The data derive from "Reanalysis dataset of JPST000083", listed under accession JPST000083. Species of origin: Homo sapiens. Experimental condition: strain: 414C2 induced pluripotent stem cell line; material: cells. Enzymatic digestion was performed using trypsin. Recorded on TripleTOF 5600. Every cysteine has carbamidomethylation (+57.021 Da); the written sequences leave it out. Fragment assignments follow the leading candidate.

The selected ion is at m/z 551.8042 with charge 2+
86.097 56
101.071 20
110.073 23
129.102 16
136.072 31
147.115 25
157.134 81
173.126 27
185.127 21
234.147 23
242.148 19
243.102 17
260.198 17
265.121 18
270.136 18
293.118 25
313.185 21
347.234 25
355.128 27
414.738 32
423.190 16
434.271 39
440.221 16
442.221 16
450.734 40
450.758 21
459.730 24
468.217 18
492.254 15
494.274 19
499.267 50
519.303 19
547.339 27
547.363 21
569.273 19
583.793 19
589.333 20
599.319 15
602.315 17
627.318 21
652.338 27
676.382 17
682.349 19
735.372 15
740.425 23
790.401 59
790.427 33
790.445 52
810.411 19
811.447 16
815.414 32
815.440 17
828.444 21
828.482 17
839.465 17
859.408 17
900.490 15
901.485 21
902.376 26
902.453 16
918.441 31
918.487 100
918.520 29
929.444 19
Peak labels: y1 +K = 147.115, y2 +L = 260.198, y3 +S = 347.234, y5 +IS = 547.339, y6 +E = 676.382, y7 +N = 790.427, y8 +Q = 918.487, b2 +AI = 185.127, b3 +Q = 313.185, y1-H2O = 129.102, y8-H2O = 900.490, y8-H2O 2+ = 450.734, b6-NH3 = 652.338, a2 = 157.134, imm(L/I) = 86.097, imm(Q) = 101.071
Proposed sequence: AIQNEISSLK (confidence 0.99)
Modified residues: none; Chemical formula: C47H83N13O17; Error: -8.3 ppm; Explained intensity: 33%; Cleavages seen: 7 of 9; Organism: Homo sapiens; Observed mass: 1101.594 Da